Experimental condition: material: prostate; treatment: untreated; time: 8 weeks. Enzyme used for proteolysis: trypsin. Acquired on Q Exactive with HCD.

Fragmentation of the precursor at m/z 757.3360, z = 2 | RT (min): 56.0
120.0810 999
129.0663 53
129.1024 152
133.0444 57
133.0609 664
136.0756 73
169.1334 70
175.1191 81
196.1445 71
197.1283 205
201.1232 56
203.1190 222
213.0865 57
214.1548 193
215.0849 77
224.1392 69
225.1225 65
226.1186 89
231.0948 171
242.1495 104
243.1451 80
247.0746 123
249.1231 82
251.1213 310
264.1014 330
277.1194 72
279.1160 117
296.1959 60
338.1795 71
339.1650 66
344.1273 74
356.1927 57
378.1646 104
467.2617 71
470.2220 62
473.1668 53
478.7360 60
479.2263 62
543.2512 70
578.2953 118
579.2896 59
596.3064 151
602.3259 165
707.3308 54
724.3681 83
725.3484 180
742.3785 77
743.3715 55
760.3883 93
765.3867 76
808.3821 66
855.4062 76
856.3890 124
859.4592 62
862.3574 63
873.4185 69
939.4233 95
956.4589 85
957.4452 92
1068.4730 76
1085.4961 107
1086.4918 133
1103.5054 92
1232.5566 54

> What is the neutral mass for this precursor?
1512.657 Da, calculated as (m/z − 1.00728) × 2.

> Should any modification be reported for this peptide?
Modifications to report: none.

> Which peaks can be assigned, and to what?
133.0609: y1, 264.1014: y2, 242.1495: b2, 356.1927: b3, 742.3785: b6, 873.4185: b7, 1103.5054: b9, 247.0746: y2-NH3, 224.1392: b2-H2O, 225.1225: b2-NH3, 338.1795: b3-H2O, 339.1650: b3-NH3, 467.2617: b4-NH3, 596.3064: b5-NH3, 724.3681: b6-H2O, 725.3484: b6-NH3, 855.4062: b7-H2O, 856.3890: b7-NH3, 956.4589: b8-H2O, 479.2263: b8-NH3++, 1085.4961: b9-H2O, 543.2512: b9-H2O++, 1232.5566: b10-H2O, 214.1548: a2, 243.1451: int(NK), 249.1231: int(EF-CO), 251.1213: int(FM-CO), 277.1194: int(EF), 279.1160: int(FM), 378.1646: int(TEF), 120.0810: immonium F, 1086.4918: b9-H2O isotope

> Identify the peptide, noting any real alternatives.
QLNKEEMTEFMN (99%)

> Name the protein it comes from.
Probasin (Pbsn, O08976), residues 136 to 147.